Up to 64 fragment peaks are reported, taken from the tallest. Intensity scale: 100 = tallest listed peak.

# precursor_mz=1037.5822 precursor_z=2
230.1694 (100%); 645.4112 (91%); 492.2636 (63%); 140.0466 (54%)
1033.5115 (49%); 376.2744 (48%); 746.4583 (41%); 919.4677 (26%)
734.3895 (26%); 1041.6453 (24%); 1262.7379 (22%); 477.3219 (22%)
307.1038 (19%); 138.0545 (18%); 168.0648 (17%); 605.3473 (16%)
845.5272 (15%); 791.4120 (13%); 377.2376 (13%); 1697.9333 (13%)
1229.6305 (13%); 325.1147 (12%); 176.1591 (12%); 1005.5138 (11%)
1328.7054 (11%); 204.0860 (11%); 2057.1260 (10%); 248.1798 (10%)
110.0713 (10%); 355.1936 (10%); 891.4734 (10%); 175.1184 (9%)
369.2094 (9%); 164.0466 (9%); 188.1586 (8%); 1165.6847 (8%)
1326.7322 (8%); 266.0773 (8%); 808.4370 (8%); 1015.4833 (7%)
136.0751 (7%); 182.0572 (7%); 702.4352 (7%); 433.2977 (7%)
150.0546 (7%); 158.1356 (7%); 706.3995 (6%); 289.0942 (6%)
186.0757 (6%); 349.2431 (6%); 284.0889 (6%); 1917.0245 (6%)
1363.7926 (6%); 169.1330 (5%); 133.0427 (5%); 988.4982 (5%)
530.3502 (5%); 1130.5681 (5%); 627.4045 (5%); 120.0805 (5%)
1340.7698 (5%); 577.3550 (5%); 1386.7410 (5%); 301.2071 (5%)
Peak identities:
ion	m/z
y1	376.2744
y2	477.3219
y4	645.4112
y5	746.4583
y6	845.5272
y8	1041.6453
y11	1340.7698
y14	1697.9333
b1	377.2376
b2	492.2636
b3	605.3473
b4	734.3895
b5	791.4120
b6	919.4677
b7	1033.5115
b8	1130.5681
b9	1229.6305
b10	1328.7054
y3-H2O	530.3502
y4-H2O	627.4045
a1	349.2431
a3	577.3550
a4	706.3995
a6	891.4734
a7	1005.5138
int VTPA	369.2094
imm. F	120.0805
intact tag	230.1694
Suggested sequence: [+229.1629]-FDIEGQNPVVTPATK[+229.1629] 99%
Theoretical neutral mass: 2073.1512 Da | Matched intensity: 64% | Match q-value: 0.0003 | Taxon: Nematostella vectensis | Residues the ladder does not order: P12-A13

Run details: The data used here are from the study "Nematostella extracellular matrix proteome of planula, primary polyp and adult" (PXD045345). Sample: Nematostella vectensis. Conditions of this sample: material: decellularized mesoglea (extracellular matrix). The enzyme used for digestion was trypsin. MS instrument: Q Exactive.